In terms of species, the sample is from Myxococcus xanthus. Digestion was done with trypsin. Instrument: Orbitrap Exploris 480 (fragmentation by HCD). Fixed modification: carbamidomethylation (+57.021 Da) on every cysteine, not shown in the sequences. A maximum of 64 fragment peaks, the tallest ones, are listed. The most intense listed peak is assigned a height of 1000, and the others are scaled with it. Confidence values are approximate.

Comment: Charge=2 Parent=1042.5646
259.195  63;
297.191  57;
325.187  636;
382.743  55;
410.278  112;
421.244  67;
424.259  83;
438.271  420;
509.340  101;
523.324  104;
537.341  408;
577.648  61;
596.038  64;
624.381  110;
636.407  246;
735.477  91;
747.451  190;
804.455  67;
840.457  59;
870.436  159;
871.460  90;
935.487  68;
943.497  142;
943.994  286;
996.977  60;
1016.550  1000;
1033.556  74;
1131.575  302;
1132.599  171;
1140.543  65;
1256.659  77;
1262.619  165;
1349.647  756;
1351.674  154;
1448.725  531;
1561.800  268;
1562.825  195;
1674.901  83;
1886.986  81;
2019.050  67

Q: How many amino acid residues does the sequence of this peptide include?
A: Number of residues: 19.

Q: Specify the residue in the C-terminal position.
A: Asparagine, i.e. N.

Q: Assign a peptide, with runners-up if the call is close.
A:
* VVPNLLVSMDPGDLFVVRN - confident

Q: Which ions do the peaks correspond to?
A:
- int. PNL, 325.187
- int. PNLL, 438.271
- b5, 523.324
- int. PNLLV, 537.341
- b6, 636.407
- b7, 735.477
- y6, 747.451
- y17^2+, 943.497
- y17^2+ isotope, 943.994
- y9, 1016.550
- precursor-18^2+, 1033.556
- y10, 1131.575
- y11, 1262.619
- y12, 1349.647
- y13, 1448.725
- y14, 1561.800
- y15, 1674.901